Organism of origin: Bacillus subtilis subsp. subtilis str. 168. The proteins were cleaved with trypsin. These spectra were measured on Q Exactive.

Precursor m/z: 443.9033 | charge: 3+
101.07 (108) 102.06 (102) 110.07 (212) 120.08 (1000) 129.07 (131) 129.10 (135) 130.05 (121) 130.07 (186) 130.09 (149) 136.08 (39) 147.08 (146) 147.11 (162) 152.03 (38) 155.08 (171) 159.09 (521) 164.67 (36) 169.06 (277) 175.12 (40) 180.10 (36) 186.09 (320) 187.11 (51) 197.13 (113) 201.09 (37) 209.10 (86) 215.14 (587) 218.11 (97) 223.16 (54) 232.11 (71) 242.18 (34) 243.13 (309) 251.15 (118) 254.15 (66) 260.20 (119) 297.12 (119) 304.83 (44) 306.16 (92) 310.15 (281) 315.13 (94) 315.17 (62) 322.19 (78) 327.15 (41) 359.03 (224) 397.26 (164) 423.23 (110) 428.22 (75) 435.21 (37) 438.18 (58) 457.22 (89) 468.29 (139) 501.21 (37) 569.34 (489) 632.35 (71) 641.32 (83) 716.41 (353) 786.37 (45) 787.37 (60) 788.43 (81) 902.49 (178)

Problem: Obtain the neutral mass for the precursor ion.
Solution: The m/z less the proton mass (1.00728), all multiplied by 3, is 1328.688 Da.

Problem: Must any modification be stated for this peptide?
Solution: No reportable modification.

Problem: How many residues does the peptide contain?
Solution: The peptide is 11 residues long.

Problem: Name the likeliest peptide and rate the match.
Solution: {"LEGQWFTAHIK": 0.99}

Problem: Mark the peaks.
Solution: {"y1": 147.11, "y2": 260.20, "y3": 397.26, "y4": 468.29, "y5": 569.34, "y6": 716.41, "y7": 902.49, "b2": 243.13, "b4": 428.22, "y1-18": 129.10, "y1-17": 130.09, "a2": 215.14, "GQ internal": 186.09, "AH internal": 209.10, "HI-28 internal": 223.16, "HI internal": 251.15, "EGQ-18 internal": 297.12, "TAH internal": 310.15, "EGQ internal": 315.13, "AHI internal": 322.19, "TAHI internal": 423.23, "WFT internal": 435.21, "FTAH internal": 457.22, "EGQW internal": 501.21, "Q immonium": 101.07, "E immonium": 102.06, "H immonium": 110.07, "F immonium": 120.08, "W immonium": 159.09}

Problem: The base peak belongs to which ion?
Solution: The signal at m/z 120.08 is annotated F immonium: the immonium ion of phenylalanine.

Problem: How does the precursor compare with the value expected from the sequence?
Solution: That is an error of +0.3 ppm, since the calculated m/z is 443.9032.